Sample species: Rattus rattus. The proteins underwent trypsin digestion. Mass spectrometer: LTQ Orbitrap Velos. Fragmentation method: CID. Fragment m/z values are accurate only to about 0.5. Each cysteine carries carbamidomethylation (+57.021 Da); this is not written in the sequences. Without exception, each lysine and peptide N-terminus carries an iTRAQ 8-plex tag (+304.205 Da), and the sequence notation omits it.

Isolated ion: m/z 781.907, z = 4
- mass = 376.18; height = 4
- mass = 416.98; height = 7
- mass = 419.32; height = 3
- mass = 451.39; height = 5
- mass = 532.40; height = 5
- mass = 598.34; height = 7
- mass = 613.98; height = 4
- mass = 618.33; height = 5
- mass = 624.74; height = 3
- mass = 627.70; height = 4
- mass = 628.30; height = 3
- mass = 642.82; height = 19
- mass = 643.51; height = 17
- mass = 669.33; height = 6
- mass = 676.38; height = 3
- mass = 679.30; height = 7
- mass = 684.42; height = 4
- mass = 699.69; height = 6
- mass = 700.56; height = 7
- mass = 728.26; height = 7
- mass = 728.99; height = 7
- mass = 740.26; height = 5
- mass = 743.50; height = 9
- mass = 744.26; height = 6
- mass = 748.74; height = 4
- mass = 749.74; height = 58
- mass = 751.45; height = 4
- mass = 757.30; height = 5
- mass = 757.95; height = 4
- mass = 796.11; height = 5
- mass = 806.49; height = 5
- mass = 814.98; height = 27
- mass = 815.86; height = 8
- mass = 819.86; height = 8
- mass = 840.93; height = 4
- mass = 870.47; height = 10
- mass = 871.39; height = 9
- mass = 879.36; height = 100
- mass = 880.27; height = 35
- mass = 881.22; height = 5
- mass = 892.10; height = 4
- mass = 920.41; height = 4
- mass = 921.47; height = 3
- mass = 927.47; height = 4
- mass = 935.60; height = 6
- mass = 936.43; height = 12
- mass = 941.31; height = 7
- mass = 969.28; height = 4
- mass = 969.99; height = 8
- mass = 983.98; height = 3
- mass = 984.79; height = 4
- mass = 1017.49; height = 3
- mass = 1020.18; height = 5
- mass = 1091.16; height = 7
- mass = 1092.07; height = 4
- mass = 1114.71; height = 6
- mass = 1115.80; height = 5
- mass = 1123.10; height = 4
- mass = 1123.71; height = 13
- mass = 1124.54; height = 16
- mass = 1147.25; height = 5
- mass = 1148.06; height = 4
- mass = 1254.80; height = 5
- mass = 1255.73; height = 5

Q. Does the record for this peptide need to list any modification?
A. Yes. Mods: oxidation on M3.

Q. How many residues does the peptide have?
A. The peptide has 21 residues.

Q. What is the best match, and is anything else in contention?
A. NIM[+15.9949]AEPDYIEDDNPELIRPQK (99%)

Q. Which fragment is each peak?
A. 879.36 is b5 or y12^2, 749.74 is y16^3, 814.98 is y11^2, 642.82 is y8^2, 1123.71 is y16^2, 936.43 is y13^2, 870.47 is y12-18^2, 743.50 is y16-18^3, 679.30 is b3, 532.40 is b2, 451.39 is y1, 419.32 is b1, 1017.49 is y14^2, 676.38 is y3

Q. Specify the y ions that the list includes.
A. y1, y3, y8, y11, y13, y14 and y16.

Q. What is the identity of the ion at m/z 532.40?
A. The peak at m/z 532.40 is b2: the first 2 residues (NI), charge 1+.

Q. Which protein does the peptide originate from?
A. Uncharacterized protein LOC498796 (LOC498796, A6JM09, Rattus norvegicus), residues 27 to 47; the same sequence is also encoded elsewhere (other genes: 1).